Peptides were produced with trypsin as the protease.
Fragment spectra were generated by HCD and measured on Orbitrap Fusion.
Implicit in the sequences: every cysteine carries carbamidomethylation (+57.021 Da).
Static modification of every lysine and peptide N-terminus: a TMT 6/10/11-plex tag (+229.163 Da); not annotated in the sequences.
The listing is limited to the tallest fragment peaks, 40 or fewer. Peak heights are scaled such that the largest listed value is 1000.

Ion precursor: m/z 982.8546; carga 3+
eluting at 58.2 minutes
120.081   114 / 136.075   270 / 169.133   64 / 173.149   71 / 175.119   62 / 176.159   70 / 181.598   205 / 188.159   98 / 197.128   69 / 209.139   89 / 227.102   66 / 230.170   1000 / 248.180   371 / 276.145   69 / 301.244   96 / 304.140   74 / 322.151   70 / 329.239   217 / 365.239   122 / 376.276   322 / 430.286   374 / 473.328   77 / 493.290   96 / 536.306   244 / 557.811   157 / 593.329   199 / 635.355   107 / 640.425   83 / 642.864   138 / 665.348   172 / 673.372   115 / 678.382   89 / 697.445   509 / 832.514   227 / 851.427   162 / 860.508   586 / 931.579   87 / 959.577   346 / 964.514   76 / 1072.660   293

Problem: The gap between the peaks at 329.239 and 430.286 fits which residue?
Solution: The distance between the peaks is 101.047, which fits the residue mass of threonine (T), 101.048.

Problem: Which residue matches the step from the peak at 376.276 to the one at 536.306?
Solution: Gap 160.030: cysteine (C) with carbamidomethylation, residue mass 160.031.

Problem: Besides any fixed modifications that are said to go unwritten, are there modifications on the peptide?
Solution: No, none to report.

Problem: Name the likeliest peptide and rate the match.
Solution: VTPLGYVLPSHVTEEMLWECK, confident

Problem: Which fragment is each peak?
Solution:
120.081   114 [none] / 136.075   270 [immonium Y] / 169.133   64 [none] / 173.149   71 [none] / 175.119   62 [none] / 176.159   70 [none] / 181.598   205 [none] / 188.159   98 [none] / 197.128   69 [none] / 209.139   89 [none] / 227.102   66 [none] / 230.170   1000 [whole tag] / 248.180   371 [none] / 276.145   69 [none] / 301.244   96 [a1] / 304.140   74 [int. PSH-H2O] / 322.151   70 [int. PSH] / 329.239   217 [b1] / 365.239   122 [none] / 376.276   322 [y1] / 430.286   374 [b2] / 473.328   77 [none] / 493.290   96 [none] / 536.306   244 [y2] / 557.811   157 [none] / 593.329   199 [none] / 635.355   107 [none] / 640.425   83 [b4] / 642.864   138 [none] / 665.348   172 [y3] / 673.372   115 [none] / 678.382   89 [none] / 697.445   509 [b5] / 832.514   227 [a6] / 851.427   162 [y4] / 860.508   586 [b6] / 931.579   87 [a7] / 959.577   346 [b7] / 964.514   76 [y5] / 1072.660   293 [b8]

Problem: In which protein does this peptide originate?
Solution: Glutamine-rich 1 (Qrich1, A0A8I6AW46), residues 593 to 613.

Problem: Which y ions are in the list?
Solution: y1, y2, y3, y4 and y5.

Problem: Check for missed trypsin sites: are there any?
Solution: None were missed.